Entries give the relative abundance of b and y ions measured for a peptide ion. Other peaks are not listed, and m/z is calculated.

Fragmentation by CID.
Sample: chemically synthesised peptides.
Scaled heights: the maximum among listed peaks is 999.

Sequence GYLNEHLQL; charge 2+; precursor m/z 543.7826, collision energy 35
221.092:200 [b2]
260.160:50 [y2]
334.176:150 [b3]
373.245:20 [y3]
414.206:30 [b7^2]
433.740:340 [y7^2]
448.219:50 [b4]
478.235:999 [b8^2]
510.303:100 [y4]
515.272:40 [y8^2]
577.262:40 [b5]
639.346:110 [y5]
714.321:60 [b6]
753.389:500 [y6]
827.405:160 [b7]
866.473:370 [y7]
955.463:300 [b8]

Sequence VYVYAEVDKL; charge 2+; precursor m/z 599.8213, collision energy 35
260.197:60 [y2]
263.139:410 [b2]
337.690:10 [y6^2]
362.207:200 [b3]
375.224:110 [y3]
468.755:200 [y8^2]
474.292:90 [y4]
525.271:200 [b4]
534.274:380 [b9^2]
550.287:60 [y9^2]
674.372:220 [y6]
725.350:320 [b6]
824.419:160 [b7]
837.435:649 [y7]
936.504:999 [y8]
939.446:230 [b8]
1067.541:509 [b9]
1099.567:30 [y9]

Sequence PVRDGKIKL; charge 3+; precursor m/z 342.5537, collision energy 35
132.102:50 [y1]
177.118:50 [b3^2]
197.128:20 [b2]
234.632:999 [b4^2]
260.197:20 [y2]
279.702:410 [y5^2]
327.190:90 [b6^2]
337.216:470 [y6^2]
353.230:20 [b3]
373.281:40 [y3]
383.732:10 [b7^2]
415.266:60 [y7^2]
447.780:430 [b8^2]
464.801:100 [y8^2]
468.257:200 [b4]
558.397:270 [y5]

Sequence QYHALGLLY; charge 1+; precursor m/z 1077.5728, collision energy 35
429.188:20 [b3]
500.225:40 [b4]
578.355:20 [y5]
613.309:90 [b5]
649.392:20 [y6]
670.331:100 [b6]
783.415:539 [b7]
786.451:170 [y7]
896.499:999 [b8]

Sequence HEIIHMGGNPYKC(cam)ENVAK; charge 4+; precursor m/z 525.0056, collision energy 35
218.150:40 [y2]
267.109:70 [b2]
315.672:390 [b5^2]
317.218:10 [y3]
360.671:70 [y6^2]
362.843:20 [b10^3]
380.193:80 [b3]
381.192:70 [b6^2]
408.201:60 [y10^3]
409.703:40 [b7^2]
424.718:40 [y7^2]
431.261:60 [y4]
438.213:50 [b8^2]
446.215:20 [y12^3]
459.896:10 [b12^3]
489.895:80 [y13^3]
493.277:280 [b4]
495.235:999 [b9^2]
513.240:90 [b13^3]
535.582:180 [y14^3]
543.761:220 [b10^2]
554.776:60 [y9^2]
556.254:30 [b14^3]
560.304:50 [y5]
573.276:50 [y15^3]
594.268:150 [b15^3]
611.798:380 [y10^2]
625.293:240 [b11^2]
627.291:130 [b16^3]
630.336:150 [b5]
640.309:40 [y11^2]
650.970:120 [b17^3]
653.985:250 [y17^3]
668.819:380 [y12^2]
689.340:60 [b12^2]
720.334:330 [y6]
734.340:420 [y13^2]
802.869:50 [y14^2]
833.877:10 [b14^2]
848.429:170 [y7]
859.411:20 [y15^2]
890.898:80 [b15^2]
940.433:10 [b16^2]
989.462:40 [b9]
1108.546:10 [y9]

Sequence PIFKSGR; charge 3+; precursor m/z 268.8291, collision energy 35
160.090:243 [y3^2]
175.119:27 [y1]
211.144:270 [b2]
224.137:27 [y4^2]
232.140:297 [y2]
243.657:405 [b4^2]
287.173:54 [b5^2]
297.672:810 [y5^2]
319.172:594 [y3]
354.214:999 [y6^2]
358.213:135 [b3]
447.267:54 [y4]
486.307:54 [b4]

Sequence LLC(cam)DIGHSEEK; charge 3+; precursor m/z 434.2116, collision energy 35
227.175:80 [b2]
276.155:50 [y2]
315.148:20 [y5^2]
387.206:10 [b3]
400.201:90 [y7^2]
457.714:30 [y8^2]
492.230:10 [y4]
502.233:50 [b4]
513.240:30 [b9^2]
537.730:999 [y9^2]
594.272:170 [y10^2]
686.310:20 [y6]
799.394:30 [y7]

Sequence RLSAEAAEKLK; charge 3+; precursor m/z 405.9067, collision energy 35
147.113:70 [y1]
194.650:30 [y3^2]
259.171:20 [y4^2]
260.197:100 [y2]
270.192:50 [b2]
279.156:60 [b5^2]
294.689:340 [y5^2]
314.674:90 [b6^2]
330.208:979 [y6^2]
350.193:50 [b7^2]
357.224:100 [b3]
388.292:190 [y3]
394.729:100 [y7^2]
428.262:519 [b4]
430.248:30 [y8^2]
478.762:40 [b9^2]
517.334:549 [y4]
530.306:20 [y10^2]
535.304:310 [b10^2]
557.304:999 [b5]
588.372:519 [y5]
628.341:400 [b6]
659.409:290 [y6]
699.378:70 [b7]
788.451:10 [y7]
828.421:60 [b8]
956.516:20 [b9]